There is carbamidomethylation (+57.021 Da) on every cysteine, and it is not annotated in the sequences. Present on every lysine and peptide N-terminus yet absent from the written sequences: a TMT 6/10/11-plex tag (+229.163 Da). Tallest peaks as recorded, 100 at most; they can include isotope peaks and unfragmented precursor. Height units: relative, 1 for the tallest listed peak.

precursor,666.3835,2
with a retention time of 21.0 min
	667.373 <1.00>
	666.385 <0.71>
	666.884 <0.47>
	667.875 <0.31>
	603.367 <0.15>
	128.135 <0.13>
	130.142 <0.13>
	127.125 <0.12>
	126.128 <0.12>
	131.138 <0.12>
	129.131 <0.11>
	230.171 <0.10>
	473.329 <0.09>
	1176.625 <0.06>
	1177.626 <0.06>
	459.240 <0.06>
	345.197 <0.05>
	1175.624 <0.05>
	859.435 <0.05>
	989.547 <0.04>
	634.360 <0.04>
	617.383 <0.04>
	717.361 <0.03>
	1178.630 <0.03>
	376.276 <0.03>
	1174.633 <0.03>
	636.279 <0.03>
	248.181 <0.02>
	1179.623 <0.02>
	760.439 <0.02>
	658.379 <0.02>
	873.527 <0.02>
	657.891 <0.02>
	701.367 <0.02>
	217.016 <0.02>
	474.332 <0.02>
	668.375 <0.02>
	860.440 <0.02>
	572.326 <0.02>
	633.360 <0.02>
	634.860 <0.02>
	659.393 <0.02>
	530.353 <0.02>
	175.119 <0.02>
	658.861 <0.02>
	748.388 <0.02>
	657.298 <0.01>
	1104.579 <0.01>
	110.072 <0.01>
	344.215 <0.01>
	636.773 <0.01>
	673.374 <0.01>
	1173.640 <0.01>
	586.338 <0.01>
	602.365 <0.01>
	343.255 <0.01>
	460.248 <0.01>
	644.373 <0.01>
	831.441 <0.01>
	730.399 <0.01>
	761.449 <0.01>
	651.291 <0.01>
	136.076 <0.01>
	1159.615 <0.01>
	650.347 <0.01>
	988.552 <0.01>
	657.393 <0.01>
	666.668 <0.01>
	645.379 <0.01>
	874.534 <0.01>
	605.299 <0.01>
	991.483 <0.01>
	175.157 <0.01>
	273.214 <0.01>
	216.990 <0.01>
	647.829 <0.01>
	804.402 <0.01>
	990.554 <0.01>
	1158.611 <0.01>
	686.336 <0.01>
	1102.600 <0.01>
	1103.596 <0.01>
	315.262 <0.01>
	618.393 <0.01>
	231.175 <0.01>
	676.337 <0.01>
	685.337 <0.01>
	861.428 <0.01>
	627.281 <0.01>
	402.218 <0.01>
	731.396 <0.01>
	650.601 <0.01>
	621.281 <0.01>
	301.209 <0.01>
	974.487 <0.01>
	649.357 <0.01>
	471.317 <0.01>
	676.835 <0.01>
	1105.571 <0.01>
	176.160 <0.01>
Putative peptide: NDITGEPK
Reliability: high, 99%
Mods: only the fixed ones | Precursor error: +2.0 ppm | Cleavages seen: 7 of 7 | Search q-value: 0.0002 | Protein match: NAD(P)H dehydrogenase [quinone] 1 (Nqo1, P05982)
Ions assigned: 126.128: reporter ion, 127.125: reporter ion, 128.135: reporter ion, 129.131: reporter ion, 130.142: reporter ion, 131.138: reporter ion, 230.171: whole tag, 231.175: whole tag isotope, 344.215: b1, 376.276: y1, 459.240: b2, 460.248: b2 isotope, 473.329: y2, 474.332: y2 isotope, 572.326: b3, 602.365: y3, 645.379: a4, 659.393: y4, 666.385: precursor(2+), 666.884: precursor(2+) isotope, 673.374: b4, 730.399: b5, 760.439: y5, 761.449: y5 isotope, 831.441: a6, 859.435: b6, 860.440: b6 isotope, 873.527: y6, 874.534: y6 isotope, 988.552: y7

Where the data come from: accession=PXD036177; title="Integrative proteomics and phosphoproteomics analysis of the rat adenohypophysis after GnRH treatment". This one is from Rattus norvegicus. The sample: material: adenohypophysis; multiplexed conditions: negative control and GnRH (gonadorelin) treated. The enzyme used for digestion was trypsin. Tandem mass spectra were obtained on Q Exactive HF by means of HCD fragmentation.